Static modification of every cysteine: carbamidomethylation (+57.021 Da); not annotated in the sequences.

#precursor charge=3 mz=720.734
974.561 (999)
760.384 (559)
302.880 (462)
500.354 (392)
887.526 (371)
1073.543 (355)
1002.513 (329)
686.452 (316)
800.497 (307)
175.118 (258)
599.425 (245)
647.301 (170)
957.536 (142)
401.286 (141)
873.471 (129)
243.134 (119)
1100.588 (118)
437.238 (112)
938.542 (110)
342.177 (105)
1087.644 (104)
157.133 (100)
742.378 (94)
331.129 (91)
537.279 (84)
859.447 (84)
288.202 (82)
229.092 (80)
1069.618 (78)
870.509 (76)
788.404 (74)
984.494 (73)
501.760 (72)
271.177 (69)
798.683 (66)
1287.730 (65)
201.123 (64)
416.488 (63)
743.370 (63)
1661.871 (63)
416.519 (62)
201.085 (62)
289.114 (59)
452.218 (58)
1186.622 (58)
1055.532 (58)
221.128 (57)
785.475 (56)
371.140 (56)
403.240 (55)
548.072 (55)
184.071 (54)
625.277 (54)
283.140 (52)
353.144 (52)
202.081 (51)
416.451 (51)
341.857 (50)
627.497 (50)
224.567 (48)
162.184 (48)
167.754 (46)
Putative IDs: {"[+42.0106]-KFEAEILEAISSNSVVIIR": "85%", "anything else": "15%"}
Chemical formula: C97H162N24O31
Theoretical neutral mass: 2159.1838 Da
Backbone bonds with an ion: 14 of 18
Taxon: Mus musculus
Observed mass: 2159.180 Da
Peak labels: 175.118 -> y1+, 288.202 -> y2+, 401.286 -> y3+, 500.354 -> y4+, 599.425 -> y5+, 686.452 -> y6+, 800.497 -> y7+, 887.526 -> y8+, 974.561 -> y9+, 1087.644 -> y10+, 1287.730 -> y12+, 647.301 -> b5+, 760.384 -> b6+, 873.471 -> b7+, 437.238 -> b7++, 1002.513 -> b8+, 501.760 -> b8++, 1073.543 -> b9+, 537.279 -> b9++, 1186.622 -> b10+, 271.177 -> y2-NH3+, 870.509 -> y8-NH3+, 957.536 -> y9-NH3+, 742.378 -> b6-H2O+, 984.494 -> b8-H2O+, 1055.532 -> b9-H2O+, 184.071 -> int SN-H2O, 201.085 -> int EA, 201.123 -> int IS, 202.081 -> int SN, 243.134 -> int EI, 289.114 -> int SSN

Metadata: The sample was sourced from Mus musculus. Recorded for this sample: genotype: wild type; treatment: anti-MCCA antibody pull-down. Digestion of the proteins employed trypsin. The measurements used Q Exactive as the mass spectrometer and HCD for fragmentation.